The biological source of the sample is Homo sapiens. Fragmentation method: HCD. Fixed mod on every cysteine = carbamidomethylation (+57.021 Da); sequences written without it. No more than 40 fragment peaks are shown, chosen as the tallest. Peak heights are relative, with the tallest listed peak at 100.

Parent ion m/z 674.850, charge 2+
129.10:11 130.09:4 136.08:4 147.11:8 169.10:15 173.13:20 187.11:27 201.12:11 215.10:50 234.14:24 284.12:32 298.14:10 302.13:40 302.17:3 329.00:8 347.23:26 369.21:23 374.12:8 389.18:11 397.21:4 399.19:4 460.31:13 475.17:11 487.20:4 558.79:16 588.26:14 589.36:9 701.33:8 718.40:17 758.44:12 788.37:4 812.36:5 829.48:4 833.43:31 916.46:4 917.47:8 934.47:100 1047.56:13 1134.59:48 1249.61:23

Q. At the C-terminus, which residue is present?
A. K (lysine).

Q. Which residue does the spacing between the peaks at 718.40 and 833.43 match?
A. gap=115.03; residue=aspartate (D); residue mass=115.03

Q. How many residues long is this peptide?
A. 12 amino acid residues.

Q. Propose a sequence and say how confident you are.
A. {"VDSLTDEEILSK": "90%"}

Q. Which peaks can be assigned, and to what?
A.
129.10 y1-H2O
130.09 y1-NH3
147.11 y1
173.13 internal SL-CO
187.11 a2
201.12 internal SL
215.10 b2
234.14 y2
284.12 b3-H2O
302.13 b3
302.17 internal SLT
347.23 y3
374.12 internal DEE
397.21 b4-H2O
460.31 y4
475.17 internal TDEE
487.20 internal DEEI
558.79 y10-H2O 2+
589.36 y5
718.40 y6
833.43 y7
916.46 y8-H2O
934.47 y8
1047.56 y9
1134.59 y10
1249.61 y11

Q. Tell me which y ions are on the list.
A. y1, y2, y3, y4, y5, y6, y7, y8, y9, y10 and y11.

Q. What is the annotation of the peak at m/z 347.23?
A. m/z 347.23 corresponds to y3, i.e. the last 3 residues (LSK), charge 1+.